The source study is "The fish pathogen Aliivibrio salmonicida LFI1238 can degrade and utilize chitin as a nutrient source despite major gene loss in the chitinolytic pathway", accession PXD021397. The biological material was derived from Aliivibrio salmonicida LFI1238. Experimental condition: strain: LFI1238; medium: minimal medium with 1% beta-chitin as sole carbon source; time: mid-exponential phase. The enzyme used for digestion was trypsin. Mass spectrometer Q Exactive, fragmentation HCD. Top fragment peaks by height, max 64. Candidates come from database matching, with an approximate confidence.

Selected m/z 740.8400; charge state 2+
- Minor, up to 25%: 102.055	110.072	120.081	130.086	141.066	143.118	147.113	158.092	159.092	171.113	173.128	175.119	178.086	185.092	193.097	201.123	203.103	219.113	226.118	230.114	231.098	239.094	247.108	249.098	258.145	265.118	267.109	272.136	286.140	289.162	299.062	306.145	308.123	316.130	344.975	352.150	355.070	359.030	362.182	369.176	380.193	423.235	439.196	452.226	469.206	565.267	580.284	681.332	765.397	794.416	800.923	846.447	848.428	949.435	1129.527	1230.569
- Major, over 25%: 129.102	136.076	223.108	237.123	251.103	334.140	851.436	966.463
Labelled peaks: {"223.108": "a2", "966.463": "y8", "136.076": "Imm-Y", "251.103": "b2", "237.123": "internal YT-CO", "334.140": "b3-H2O", "851.436": "y7", "681.332": "y5", "175.119": "y1", "352.150": "b3", "1129.527": "y9", "265.118": "internal YT", "452.226": "y3", "794.416": "y6", "289.162": "y2", "247.108": "internal YT-H2O", "580.284": "y4", "143.118": "internal GI-CO", "949.435": "y8-NH3", "1230.569": "y10", "565.267": "y9++", "286.140": "internal N[Deamidated]GI", "158.092": "y1-NH3", "272.136": "y2-NH3", "171.113": "internal GI", "230.114": "internal TQ"}
Possible sequences:
1. SYTYN[Deamidated]GITQYNR (99%)
Calculated monoisotopic mass: 1479.6630 Da
Mass error: +1.6 ppm
Backbone bonds with an ion: 10 of 11
Source protein: serine-type D-Ala-D-Ala carboxypeptidase (dacA, B6EIF6)
Neutral mass: 1479.665 Da
Residues whose order the peaks leave open: S1-Y2